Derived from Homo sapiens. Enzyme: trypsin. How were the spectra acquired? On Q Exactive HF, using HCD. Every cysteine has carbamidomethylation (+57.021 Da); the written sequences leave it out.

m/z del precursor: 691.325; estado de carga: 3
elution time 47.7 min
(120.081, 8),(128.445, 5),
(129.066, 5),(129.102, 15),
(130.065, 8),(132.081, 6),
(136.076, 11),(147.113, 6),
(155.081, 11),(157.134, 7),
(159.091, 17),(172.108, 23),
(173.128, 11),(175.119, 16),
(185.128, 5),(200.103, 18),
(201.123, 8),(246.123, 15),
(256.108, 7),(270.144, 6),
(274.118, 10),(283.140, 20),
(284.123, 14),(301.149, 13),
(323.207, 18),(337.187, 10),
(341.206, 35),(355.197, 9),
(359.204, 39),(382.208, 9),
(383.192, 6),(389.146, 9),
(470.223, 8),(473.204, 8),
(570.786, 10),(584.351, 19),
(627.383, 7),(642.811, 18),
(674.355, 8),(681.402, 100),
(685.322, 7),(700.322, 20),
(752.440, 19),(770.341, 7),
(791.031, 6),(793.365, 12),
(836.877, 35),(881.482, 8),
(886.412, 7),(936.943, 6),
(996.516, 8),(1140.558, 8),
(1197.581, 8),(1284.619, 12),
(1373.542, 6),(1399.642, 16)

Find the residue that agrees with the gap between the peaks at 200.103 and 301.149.
The peaks are 101.046 apart, matching threonine (T) with residue mass 101.048.

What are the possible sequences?
QATVSWDSGGSDEAPPKPSR (confidence 0.99)

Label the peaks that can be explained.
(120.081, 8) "none",(128.445, 5) "none",
(129.066, 5) "none",(129.102, 15) "none",
(130.065, 8) "none",(132.081, 6) "none",
(136.076, 11) "none",(147.113, 6) "none",
(155.081, 11) "none",(157.134, 7) "none",
(159.091, 17) "imm. W",(172.108, 23) "a_2",
(173.128, 11) "int. TV-CO",(175.119, 16) "y_1",
(185.128, 5) "none",(200.103, 18) "b_2",
(201.123, 8) "int. TV",(246.123, 15) "int. SW-CO",
(256.108, 7) "int. SW-H2O",(270.144, 6) "none",
(274.118, 10) "int. SW",(283.140, 20) "b_3-H2O",
(284.123, 14) "b_3-NH3",(301.149, 13) "b_3",
(323.207, 18) "int. PPK",(337.187, 10) "none",
(341.206, 35) "y_6^2",(355.197, 9) "none",
(359.204, 39) "y_3",(382.208, 9) "b_4-H2O",
(383.192, 6) "b_4-NH3",(389.146, 9) "int. SWD",
(470.223, 8) "b_5-NH3",(473.204, 8) "none",
(570.786, 10) "y_11^2",(584.351, 19) "y_5",
(627.383, 7) "none",(642.811, 18) "y_13^2",
(674.355, 8) "none",(681.402, 100) "y_6",
(685.322, 7) "p-H2O^3",(700.322, 20) "y_14^2",
(752.440, 19) "y_7",(770.341, 7) "b_7-H2O",
(791.031, 6) "none",(793.365, 12) "y_15^2",
(836.877, 35) "y_16^2",(881.482, 8) "y_8",
(886.412, 7) "y_17^2",(936.943, 6) "y_18^2",
(996.516, 8) "y_9",(1140.558, 8) "y_11",
(1197.581, 8) "y_12",(1284.619, 12) "y_13",
(1373.542, 6) "b_14-H2O",(1399.642, 16) "y_14"

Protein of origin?
Focal adhesion kinase 1 (PTK2, Q05397), residues 698 to 717.

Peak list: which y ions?
y1, y3, y5, y6, y7, y8, y9, y11, y12, y13, y14, y15, y16, y17 and y18.

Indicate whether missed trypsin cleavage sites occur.
There are none.